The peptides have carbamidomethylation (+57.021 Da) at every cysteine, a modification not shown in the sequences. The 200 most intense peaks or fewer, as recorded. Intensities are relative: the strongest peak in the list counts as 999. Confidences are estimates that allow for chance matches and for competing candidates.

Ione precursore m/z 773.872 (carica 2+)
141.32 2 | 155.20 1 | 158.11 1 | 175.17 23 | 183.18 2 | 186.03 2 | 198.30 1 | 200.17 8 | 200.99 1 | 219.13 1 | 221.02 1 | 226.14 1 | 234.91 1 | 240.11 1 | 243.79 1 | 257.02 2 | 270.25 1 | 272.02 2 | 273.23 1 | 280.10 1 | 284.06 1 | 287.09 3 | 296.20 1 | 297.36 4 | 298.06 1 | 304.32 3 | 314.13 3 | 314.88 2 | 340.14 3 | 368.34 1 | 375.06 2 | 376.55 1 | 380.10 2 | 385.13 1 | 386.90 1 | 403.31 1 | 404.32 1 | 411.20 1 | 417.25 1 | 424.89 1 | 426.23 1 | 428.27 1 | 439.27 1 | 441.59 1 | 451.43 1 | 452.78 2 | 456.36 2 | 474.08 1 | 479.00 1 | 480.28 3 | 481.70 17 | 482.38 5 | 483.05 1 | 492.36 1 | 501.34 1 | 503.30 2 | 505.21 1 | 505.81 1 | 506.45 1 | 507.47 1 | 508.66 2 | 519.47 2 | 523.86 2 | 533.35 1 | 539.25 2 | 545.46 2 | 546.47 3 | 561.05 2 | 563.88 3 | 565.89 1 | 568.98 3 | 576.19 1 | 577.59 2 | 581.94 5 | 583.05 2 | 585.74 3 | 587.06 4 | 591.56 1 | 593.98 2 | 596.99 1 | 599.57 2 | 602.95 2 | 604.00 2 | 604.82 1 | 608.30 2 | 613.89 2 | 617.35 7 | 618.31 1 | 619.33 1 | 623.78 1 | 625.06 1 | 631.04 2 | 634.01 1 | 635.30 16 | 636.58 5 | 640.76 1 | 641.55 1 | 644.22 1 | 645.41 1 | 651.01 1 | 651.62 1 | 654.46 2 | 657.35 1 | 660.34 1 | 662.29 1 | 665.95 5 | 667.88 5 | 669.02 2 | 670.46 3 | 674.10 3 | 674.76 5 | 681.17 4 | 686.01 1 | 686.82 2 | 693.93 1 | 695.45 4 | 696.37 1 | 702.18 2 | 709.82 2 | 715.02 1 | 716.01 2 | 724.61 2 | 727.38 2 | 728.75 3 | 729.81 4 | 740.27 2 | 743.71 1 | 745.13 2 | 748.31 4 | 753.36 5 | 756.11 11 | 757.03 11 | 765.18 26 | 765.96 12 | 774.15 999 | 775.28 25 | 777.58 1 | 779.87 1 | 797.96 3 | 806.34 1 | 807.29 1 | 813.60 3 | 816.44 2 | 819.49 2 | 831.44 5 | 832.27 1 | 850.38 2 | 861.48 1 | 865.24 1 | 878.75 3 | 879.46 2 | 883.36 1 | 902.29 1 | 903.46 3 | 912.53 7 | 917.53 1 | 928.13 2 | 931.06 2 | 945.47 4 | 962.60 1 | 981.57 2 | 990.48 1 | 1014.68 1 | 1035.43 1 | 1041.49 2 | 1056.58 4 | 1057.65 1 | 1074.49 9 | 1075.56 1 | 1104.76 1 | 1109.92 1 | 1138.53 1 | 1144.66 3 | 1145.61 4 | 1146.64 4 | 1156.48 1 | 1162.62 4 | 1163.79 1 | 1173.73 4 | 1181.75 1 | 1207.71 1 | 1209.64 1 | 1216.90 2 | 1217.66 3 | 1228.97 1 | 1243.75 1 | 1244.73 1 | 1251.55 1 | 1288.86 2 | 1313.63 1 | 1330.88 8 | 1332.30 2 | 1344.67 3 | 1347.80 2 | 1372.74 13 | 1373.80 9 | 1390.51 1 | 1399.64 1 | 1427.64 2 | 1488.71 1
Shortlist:
  AQNAAENGRPYAER: 99%
Monoisotopic mass: 1545.7284 Da
Cleavages seen: 10 of 13
Source protein: ATP synthase gamma chain (atpG, A9W2R2)
Organism: Methylorubrum extorquens
Measured neutral mass: 1545.729 Da
Order not fixed by the main ion series: A1-Q2, N7-G8, P10-Y11
Annotation:
y1 175.17
b2-17 183.18
b2 200.17
y2-17 287.09
b3-18 296.20
b3-17 297.36
y2 304.32
b3 314.13
a5 428.27
b5-17 439.27
b5 456.36
y8^2+ 481.70
y9^2+ 546.47
y10^2+ 581.94
b11^2+ 587.06
y5 635.30
b8 756.11
prec-18^2+ 765.18
y7-17 831.44
y7-17 isotope 832.27
b9 912.53
y8-17 945.47
y8 962.60
y10-17 1145.61
y10 1162.62
y10 isotope 1163.79
b12 1243.75
b12 isotope 1244.73
b13 1372.74
b13 isotope 1373.80

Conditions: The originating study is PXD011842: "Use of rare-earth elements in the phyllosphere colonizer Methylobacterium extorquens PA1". The material is from Methylorubrum extorquens PA1. Experimental condition: strain: PA1; material: bacterial cells. Proteins were subjected to digestion with trypsin. Run on Orbitrap Fusion, fragmented with HCD. Fragment m/z values are accurate only to about 0.5.